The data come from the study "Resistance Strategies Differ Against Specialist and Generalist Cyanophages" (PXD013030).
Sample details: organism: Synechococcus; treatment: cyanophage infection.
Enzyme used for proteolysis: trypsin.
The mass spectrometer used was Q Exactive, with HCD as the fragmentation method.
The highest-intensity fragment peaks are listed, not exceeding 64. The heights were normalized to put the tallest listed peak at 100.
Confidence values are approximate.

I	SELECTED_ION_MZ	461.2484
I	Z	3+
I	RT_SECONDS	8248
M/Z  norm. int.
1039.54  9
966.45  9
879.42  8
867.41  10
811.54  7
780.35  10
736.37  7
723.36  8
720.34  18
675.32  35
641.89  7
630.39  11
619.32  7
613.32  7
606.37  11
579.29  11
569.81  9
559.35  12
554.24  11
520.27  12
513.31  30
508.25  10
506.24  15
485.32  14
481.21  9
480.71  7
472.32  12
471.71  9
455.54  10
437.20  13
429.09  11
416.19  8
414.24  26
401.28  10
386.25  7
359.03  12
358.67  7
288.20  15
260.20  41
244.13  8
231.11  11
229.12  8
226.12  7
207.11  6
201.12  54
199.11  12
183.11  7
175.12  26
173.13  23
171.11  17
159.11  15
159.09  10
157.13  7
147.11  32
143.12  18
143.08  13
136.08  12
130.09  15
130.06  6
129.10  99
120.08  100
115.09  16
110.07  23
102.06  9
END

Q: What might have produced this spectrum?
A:
1) (+57.02)-VSVGLEHIDDIK 85%

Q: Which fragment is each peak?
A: Imm-E 102.06 | Imm-H 110.07 | a1 129.10 | y1-NH3 130.09 | y1 147.11 | b2-H2O 226.12 | b2 244.13 | y2 260.20 | y9(2+) 520.27 | y10(2+) 569.81 | y11(2+) 613.32 | y6-NH3 723.36 | y9 1039.54